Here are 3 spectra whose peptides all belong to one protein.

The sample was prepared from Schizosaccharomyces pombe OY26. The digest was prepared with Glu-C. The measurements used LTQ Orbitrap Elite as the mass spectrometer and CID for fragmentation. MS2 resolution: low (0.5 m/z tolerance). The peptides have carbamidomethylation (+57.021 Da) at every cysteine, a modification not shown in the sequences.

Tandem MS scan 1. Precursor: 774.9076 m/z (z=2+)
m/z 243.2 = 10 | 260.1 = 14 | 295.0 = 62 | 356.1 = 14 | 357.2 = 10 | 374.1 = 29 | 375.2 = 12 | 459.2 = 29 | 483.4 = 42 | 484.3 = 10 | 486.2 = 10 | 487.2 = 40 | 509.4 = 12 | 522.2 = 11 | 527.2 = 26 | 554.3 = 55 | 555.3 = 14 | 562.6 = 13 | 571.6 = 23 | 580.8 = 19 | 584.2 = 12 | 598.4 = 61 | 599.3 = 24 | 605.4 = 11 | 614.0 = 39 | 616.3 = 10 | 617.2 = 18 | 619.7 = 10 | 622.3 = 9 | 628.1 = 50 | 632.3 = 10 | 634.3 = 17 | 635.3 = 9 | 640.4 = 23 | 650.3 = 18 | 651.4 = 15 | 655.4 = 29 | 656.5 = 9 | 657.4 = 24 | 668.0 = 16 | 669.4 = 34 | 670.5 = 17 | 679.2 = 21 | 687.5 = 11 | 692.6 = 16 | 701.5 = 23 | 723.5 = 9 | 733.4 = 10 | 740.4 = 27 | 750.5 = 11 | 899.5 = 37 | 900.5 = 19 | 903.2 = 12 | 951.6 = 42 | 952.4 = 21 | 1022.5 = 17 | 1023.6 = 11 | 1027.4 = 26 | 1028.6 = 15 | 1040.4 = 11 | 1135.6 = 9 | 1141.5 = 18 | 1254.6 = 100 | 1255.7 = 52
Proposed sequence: VDAKLAGIMQNIFE - 99%
Peak assignments:
m/z 243.2 = 10 "?" | 260.1 = 14 "?" | 295.0 = 62 "y2" | 356.1 = 14 "?" | 357.2 = 10 "?" | 374.1 = 29 "?" | 375.2 = 12 "?" | 459.2 = 29 "?" | 483.4 = 42 "?" | 484.3 = 10 "?" | 486.2 = 10 "?" | 487.2 = 40 "?" | 509.4 = 12 "b5-H2O" | 522.2 = 11 "y4" | 527.2 = 26 "b5" | 554.3 = 55 "?" | 555.3 = 14 "?" | 562.6 = 13 "?" | 571.6 = 23 "?" | 580.8 = 19 "?" | 584.2 = 12 "?" | 598.4 = 61 "b6" | 599.3 = 24 "b6 isotope" | 605.4 = 11 "?" | 614.0 = 39 "?" | 616.3 = 10 "?" | 617.2 = 18 "?" | 619.7 = 10 "?" | 622.3 = 9 "?" | 628.1 = 50 "b12^2+" | 632.3 = 10 "y5-H2O or y11^2+" | 634.3 = 17 "?" | 635.3 = 9 "?" | 640.4 = 23 "?" | 650.3 = 18 "y5" | 651.4 = 15 "?" | 655.4 = 29 "b7" | 656.5 = 9 "b7 isotope" | 657.4 = 24 "?" | 668.0 = 16 "y12^2+" | 669.4 = 34 "?" | 670.5 = 17 "?" | 679.2 = 21 "?" | 687.5 = 11 "?" | 692.6 = 16 "?" | 701.5 = 23 "?" | 723.5 = 9 "?" | 733.4 = 10 "?" | 740.4 = 27 "?" | 750.5 = 11 "b8-H2O" | 899.5 = 37 "b9" | 900.5 = 19 "b9 isotope" | 903.2 = 12 "?" | 951.6 = 42 "y8" | 952.4 = 21 "y8 isotope" | 1022.5 = 17 "y9" | 1023.6 = 11 "y9 isotope" | 1027.4 = 26 "b10" | 1028.6 = 15 "b10 isotope" | 1040.4 = 11 "?" | 1135.6 = 9 "y10" | 1141.5 = 18 "b11" | 1254.6 = 100 "b12" | 1255.7 = 52 "b12 isotope"

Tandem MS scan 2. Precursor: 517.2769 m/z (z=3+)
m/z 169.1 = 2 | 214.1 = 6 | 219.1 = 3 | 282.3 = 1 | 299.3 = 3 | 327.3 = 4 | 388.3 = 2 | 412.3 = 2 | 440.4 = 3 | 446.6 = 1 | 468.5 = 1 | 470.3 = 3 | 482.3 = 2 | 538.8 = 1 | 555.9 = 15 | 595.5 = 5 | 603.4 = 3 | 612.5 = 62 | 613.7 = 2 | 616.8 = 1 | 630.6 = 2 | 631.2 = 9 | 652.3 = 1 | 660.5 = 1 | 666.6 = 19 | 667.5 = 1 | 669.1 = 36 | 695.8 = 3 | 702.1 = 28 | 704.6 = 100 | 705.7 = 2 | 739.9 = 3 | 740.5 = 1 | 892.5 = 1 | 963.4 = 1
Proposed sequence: AAALIKQGCRYVAE - 99%
Peak assignments:
m/z 169.1 = 2 "?" | 214.1 = 6 "b3" | 219.1 = 3 "y2" | 282.3 = 1 "?" | 299.3 = 3 "a4" | 327.3 = 4 "b4" | 388.3 = 2 "?" | 412.3 = 2 "?" | 440.4 = 3 "b5" | 446.6 = 1 "?" | 468.5 = 1 "?" | 470.3 = 3 "y12^3+" | 482.3 = 2 "?" | 538.8 = 1 "?" | 555.9 = 15 "y9^2+" | 595.5 = 5 "?" | 603.4 = 3 "y10-H2O^2+" | 612.5 = 62 "y10^2+" | 613.7 = 2 "?" | 616.8 = 1 "?" | 630.6 = 2 "?" | 631.2 = 9 "?" | 652.3 = 1 "?" | 660.5 = 1 "?" | 666.6 = 19 "b12^2+" | 667.5 = 1 "?" | 669.1 = 36 "y11^2+" | 695.8 = 3 "?" | 702.1 = 28 "b13^2+" | 704.6 = 100 "y12^2+" | 705.7 = 2 "?" | 739.9 = 3 "y13^2+" | 740.5 = 1 "?" | 892.5 = 1 "?" | 963.4 = 1 "?"

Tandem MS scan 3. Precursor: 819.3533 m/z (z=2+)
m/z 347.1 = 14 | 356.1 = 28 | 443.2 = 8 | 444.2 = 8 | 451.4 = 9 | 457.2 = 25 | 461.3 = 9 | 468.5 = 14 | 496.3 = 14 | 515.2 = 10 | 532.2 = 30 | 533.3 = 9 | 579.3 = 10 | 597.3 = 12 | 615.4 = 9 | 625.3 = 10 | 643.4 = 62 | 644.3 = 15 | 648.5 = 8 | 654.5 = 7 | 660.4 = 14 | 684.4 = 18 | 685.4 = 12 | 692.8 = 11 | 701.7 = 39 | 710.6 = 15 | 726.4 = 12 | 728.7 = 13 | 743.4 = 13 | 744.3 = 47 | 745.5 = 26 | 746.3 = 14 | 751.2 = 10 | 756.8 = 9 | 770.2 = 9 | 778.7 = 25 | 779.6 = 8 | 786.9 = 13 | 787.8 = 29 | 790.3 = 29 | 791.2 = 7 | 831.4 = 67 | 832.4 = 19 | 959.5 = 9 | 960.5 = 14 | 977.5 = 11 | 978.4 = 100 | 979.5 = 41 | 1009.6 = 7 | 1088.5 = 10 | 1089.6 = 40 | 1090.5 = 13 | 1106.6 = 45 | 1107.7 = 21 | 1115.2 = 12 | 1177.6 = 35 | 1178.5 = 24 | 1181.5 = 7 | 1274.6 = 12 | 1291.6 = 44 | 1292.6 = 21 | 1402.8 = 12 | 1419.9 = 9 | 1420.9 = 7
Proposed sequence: M(ox)AQNAQFSTWTHAE - 99%
Peak assignments:
m/z 347.1 = 14 "b3" | 356.1 = 28 "y3" | 443.2 = 8 "b4-H2O" | 444.2 = 8 "b4-NH3" | 451.4 = 9 "?" | 457.2 = 25 "y4" | 461.3 = 9 "b4" | 468.5 = 14 "?" | 496.3 = 14 "?" | 515.2 = 10 "b5-NH3" | 532.2 = 30 "b5" | 533.3 = 9 "b5 isotope" | 579.3 = 10 "?" | 597.3 = 12 "?" | 615.4 = 9 "?" | 625.3 = 10 "y5-H2O" | 643.4 = 62 "y5" | 644.3 = 15 "y5 isotope" | 648.5 = 8 "?" | 654.5 = 7 "?" | 660.4 = 14 "b6" | 684.4 = 18 "?" | 685.4 = 12 "?" | 692.8 = 11 "?" | 701.7 = 39 "?" | 710.6 = 15 "y12^2+ or b12^2+" | 726.4 = 12 "?" | 728.7 = 13 "?" | 743.4 = 13 "?" | 744.3 = 47 "y6" | 745.5 = 26 "y6 isotope" | 746.3 = 14 "?" | 751.2 = 10 "?" | 756.8 = 9 "?" | 770.2 = 9 "?" | 778.7 = 25 "?" | 779.6 = 8 "?" | 786.9 = 13 "?" | 787.8 = 29 "?" | 790.3 = 29 "b7-NH3" | 791.2 = 7 "b7-NH3 isotope" | 831.4 = 67 "y7" | 832.4 = 19 "y7 isotope" | 959.5 = 9 "?" | 960.5 = 14 "y8-H2O" | 977.5 = 11 "b9-H2O" | 978.4 = 100 "y8" | 979.5 = 41 "y8 isotope" | 1009.6 = 7 "?" | 1088.5 = 10 "y9-H2O" | 1089.6 = 40 "?" | 1090.5 = 13 "?" | 1106.6 = 45 "y9" | 1107.7 = 21 "y9 isotope" | 1115.2 = 12 "?" | 1177.6 = 35 "y10" | 1178.5 = 24 "y10 isotope" | 1181.5 = 7 "b10" | 1274.6 = 12 "y11-NH3" | 1291.6 = 44 "y11" | 1292.6 = 21 "y11 isotope" | 1402.8 = 12 "?" | 1419.9 = 9 "?" | 1420.9 = 7 "?"

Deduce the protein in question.
NADP-specific glutamate dehydrogenase (gdh1, P78804).

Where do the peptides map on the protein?
AAALIKQGCRYVAE (324-337), MAQNAQFSTWTHAE (381-394), VDAKLAGIMQNIFE (395-408).

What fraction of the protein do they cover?
Residue count: 42 covered of 451 total (9%).